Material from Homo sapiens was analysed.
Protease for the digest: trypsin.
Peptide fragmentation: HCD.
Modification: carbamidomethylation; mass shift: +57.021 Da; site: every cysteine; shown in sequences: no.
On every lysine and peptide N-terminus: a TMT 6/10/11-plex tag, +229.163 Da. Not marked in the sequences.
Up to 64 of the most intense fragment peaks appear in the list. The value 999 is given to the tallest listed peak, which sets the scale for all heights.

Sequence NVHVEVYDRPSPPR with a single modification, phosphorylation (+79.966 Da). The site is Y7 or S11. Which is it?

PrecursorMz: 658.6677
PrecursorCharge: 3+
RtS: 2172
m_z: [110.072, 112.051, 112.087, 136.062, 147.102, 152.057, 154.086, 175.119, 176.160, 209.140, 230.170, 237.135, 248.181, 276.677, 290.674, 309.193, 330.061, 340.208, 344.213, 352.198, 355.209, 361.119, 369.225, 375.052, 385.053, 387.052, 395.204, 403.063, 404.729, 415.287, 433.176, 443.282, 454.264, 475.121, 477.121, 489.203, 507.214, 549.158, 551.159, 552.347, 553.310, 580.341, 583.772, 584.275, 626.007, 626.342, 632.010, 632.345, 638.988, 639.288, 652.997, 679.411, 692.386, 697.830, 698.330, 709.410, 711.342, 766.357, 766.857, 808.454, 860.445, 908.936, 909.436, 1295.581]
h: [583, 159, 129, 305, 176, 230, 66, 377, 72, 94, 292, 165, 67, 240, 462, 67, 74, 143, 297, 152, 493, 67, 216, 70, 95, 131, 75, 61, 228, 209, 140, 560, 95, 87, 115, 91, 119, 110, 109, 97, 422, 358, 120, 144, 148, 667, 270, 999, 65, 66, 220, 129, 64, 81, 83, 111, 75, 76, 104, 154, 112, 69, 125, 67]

With the modification on Y7 there is a fit to y6++ at 355.209, y5 at 553.310 and y6 at 709.410; with it on S11 there is not. Position of the modification: Y7. Written out: NVHVEVY(ph)DRPSPPR.

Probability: 99%
Peak annotations: 110.072 imm. H, 443.282 b2, 355.209 y6++, 290.674 b3++, 553.310 y5, 175.119 y1, 580.341 b3, 344.213 b1, 230.170 cleaved tag, 404.729 b5++, 369.225 y3, 415.287 a2, 237.135 int(VH), 808.454 b5, 352.198 y3-NH3, 626.007 precursor-H3PO4+++, 584.275 y9++ isotope, 340.208 b4++, 112.087 imm. R-NH3, 679.411 b4, 583.772 y9++, 709.410 y6, 766.857 y12++ isotope, 552.347 a3, 454.264 b6++, 209.140 int(VH-CO), 698.330 y11++ isotope, 697.830 y11++, 766.357 y12++, 711.342 b9++, 1295.581 y10, 639.288 y10-H2O++, 692.386 y6-NH3